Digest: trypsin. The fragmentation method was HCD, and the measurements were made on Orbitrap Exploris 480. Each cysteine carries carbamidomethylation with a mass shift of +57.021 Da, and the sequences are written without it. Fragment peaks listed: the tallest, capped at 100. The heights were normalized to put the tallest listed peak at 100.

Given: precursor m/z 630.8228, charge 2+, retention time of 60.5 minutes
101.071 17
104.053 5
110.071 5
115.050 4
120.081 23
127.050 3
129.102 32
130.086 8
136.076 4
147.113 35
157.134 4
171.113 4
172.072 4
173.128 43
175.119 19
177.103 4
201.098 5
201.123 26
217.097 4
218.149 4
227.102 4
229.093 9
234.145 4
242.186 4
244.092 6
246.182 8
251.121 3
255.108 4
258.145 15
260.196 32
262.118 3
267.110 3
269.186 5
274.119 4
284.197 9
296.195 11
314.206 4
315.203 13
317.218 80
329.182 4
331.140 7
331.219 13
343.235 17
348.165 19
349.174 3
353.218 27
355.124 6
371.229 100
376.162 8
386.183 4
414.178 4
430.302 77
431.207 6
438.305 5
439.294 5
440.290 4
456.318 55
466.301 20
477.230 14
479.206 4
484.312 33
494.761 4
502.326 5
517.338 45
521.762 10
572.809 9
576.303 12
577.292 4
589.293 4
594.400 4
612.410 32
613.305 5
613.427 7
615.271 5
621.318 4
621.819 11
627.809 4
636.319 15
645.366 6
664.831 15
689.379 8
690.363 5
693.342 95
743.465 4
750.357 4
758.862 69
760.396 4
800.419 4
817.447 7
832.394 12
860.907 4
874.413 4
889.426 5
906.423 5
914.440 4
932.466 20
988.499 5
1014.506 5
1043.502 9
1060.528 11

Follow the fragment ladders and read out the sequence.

The 2+ precursor at m/z 630.8228 corresponds to a neutral mass of 1259.631 Da.

With water plus a proton (19.018) as the starting point, the y ladder from the C-terminus reads:
y1 147.113: +128.095 = K
y2 234.145: +87.032 = S
y4 477.230: +243.085 = a gap consistent with D + Q, or E + N, or G + W
y5 576.303: +99.073 = V
y6 689.379: +113.076 = L/I
y7 817.447: +128.068 = Q
y8 932.466: +115.019 = D
y9 1060.528: +128.062 = Q
From the final y ion to the full peptide (MH+): 200.11 = a gap consistent with L/I + S, or T + V

For the b series, read from the N-terminus and start from a proton (1.007):
b2 201.123: +200.116 = a gap consistent with L/I + S, or T + V
b3 329.182: +128.059 = Q

Reading, N- to C-terminus: [200.116]QDQLV[243.085]SK (unresolved stretches are given as masses). Any L could be I.

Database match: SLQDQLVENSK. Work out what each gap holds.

Gap 200.116 -> SL (200.116)
Gap 243.085 -> EN (243.086)
Total: 1259.636 Da calculated, 1259.631 Da from the precursor.

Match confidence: 0.99
Interpreted peaks: 101.071 Q immonium | 129.102 y1-H2O | 130.086 y1-NH3 | 147.113 y1 | 173.128 a2 | 201.123 b2 | 234.145 y2 | 329.182 b3 | 477.230 y4 | 521.762 y9-H2O++ | 576.303 y5 | 621.819 parent-H2O++ | 689.379 y6 | 800.419 y7-NH3 | 817.447 y7 | 932.466 y8 | 1043.502 y9-NH3 | 1060.528 y9